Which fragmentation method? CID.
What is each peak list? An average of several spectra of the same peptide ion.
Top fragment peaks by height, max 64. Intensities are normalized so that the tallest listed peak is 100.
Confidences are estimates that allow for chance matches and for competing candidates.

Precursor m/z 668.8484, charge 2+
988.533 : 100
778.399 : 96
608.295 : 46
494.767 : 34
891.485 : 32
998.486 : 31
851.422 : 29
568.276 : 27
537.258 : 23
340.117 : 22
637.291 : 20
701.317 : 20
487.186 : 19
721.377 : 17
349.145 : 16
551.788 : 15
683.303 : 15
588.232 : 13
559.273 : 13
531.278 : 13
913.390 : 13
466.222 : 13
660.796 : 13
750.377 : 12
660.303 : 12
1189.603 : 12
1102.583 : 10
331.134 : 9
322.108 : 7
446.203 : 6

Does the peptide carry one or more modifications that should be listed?
No, there is none to report.

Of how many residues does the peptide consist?
13 residues.

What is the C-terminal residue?
That is lysine (K).

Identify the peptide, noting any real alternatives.
FSNPIGLAAGFDK (confidence 99%)

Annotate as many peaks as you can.
y4 (466.222), y5 (537.258), y6 (608.295), y7 (721.377), y8 (778.399), y9 (891.485), y10 (988.533), y10++ (494.767), y11 (1102.583), y11++ (551.788), y12 (1189.603), b3 (349.145), b4 (446.203), b5 (559.273), b3-H2O (331.134), a5 (531.278)

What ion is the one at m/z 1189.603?
The peak at m/z 1189.603 is y12: the last 12 residues (SNPIGLAAGFDK), charge 1+.

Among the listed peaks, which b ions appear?
b3, b4 and b5.

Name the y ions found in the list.
y4, y5, y6, y7, y8, y9, y10, y11 and y12.